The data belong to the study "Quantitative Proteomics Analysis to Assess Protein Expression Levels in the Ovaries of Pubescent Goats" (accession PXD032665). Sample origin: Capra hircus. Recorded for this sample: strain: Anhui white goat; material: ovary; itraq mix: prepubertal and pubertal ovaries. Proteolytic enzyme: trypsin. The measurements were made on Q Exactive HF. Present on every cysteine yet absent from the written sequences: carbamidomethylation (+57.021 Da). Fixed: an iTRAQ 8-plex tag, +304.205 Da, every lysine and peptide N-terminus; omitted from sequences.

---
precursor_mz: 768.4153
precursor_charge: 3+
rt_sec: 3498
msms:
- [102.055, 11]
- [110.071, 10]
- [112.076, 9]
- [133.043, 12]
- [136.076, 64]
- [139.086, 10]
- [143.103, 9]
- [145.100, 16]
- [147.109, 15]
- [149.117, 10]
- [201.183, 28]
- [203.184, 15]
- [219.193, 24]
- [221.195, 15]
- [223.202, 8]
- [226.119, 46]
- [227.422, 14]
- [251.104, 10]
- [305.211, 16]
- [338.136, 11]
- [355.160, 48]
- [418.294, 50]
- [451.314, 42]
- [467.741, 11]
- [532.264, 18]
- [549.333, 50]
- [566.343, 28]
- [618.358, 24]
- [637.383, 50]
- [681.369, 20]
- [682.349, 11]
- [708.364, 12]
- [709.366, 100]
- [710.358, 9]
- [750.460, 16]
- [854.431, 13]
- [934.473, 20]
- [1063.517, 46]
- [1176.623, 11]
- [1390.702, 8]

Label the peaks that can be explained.
451.314 -> y1 +K | 566.343 -> y2 +D | 637.383 -> y3 +A | 750.460 -> y4 +I | 418.294 -> b1 +L | 549.333 -> b2 +M | 709.366 -> b3 +C | 934.473 -> b5 +PQ | 1063.517 -> b6 +E | 1390.702 -> b9 +IVD | 681.369 -> a3 | 226.119 -> internal PQ | 355.160 -> internal PQE | 102.055 -> imm(E) | 133.043 -> imm(C(cam)) | 136.076 -> imm(Y) | 305.211 -> intact tag

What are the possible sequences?
LMCPQEIVDYIADK [almost certain]

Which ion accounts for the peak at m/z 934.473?
The identity of the m/z 934.473 peak is b5: the first 5 residues (LMCPQ), charge 1+.